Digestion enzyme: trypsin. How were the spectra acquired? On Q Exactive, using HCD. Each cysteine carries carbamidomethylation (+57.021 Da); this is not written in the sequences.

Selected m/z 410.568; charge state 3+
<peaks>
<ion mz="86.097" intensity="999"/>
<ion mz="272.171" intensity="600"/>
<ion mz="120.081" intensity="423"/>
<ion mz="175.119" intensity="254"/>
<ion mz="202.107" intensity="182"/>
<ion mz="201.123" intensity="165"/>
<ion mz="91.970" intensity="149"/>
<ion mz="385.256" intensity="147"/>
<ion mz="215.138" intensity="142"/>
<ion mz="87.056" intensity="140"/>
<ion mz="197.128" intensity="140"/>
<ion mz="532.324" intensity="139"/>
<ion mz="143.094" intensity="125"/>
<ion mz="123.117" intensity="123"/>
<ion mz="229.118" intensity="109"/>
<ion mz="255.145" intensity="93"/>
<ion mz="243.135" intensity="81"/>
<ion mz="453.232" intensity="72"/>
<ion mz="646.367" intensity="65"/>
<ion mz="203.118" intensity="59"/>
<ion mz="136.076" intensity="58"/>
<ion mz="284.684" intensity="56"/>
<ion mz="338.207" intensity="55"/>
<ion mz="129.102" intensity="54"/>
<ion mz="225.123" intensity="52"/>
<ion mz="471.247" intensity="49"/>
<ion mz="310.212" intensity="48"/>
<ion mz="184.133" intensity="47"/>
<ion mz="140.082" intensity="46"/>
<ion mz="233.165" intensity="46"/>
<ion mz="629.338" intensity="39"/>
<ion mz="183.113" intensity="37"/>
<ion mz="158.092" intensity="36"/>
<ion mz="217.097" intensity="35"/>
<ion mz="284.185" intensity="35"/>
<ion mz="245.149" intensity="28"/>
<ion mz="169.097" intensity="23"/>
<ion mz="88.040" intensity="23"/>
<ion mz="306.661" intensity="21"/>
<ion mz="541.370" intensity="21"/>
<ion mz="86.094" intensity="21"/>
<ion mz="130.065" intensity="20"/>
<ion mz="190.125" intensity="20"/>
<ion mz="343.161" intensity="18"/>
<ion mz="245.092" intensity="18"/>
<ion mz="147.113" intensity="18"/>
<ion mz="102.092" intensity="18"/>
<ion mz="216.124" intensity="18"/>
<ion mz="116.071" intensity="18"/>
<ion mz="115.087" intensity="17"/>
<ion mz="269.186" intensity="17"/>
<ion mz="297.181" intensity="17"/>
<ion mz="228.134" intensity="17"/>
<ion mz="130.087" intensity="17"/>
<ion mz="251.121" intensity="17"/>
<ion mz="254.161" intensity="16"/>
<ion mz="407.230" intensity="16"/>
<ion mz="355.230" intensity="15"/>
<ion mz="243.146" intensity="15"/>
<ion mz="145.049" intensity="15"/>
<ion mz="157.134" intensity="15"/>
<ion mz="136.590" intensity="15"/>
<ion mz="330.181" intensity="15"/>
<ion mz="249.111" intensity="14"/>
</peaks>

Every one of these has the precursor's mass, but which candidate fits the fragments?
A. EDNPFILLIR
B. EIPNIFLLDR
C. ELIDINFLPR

The answer is ELIDINFLPR, option C. How many b and y ions does each candidate match? 1 for A, 2 for B and 8 for C.

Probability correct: 99%
Peaks accounted for: 86.097 L/I immonium; 87.056 N immonium; 88.040 D immonium; 120.081 F immonium; 136.590 y2++; 158.092 y1-NH3; 175.119 y1; 201.123 int ID-CO; 215.138 a2; 225.123 b2-H2O; 228.134 int IN; 229.118 int ID; 243.135 b2; 254.161 y2-H2O; 255.145 y2-NH3; 272.171 y2; 338.207 b3-H2O; 343.161 int DIN; 385.256 y3; 453.232 b4-H2O; 471.247 b4; 532.324 y4; 629.338 y5-NH3; 646.367 y5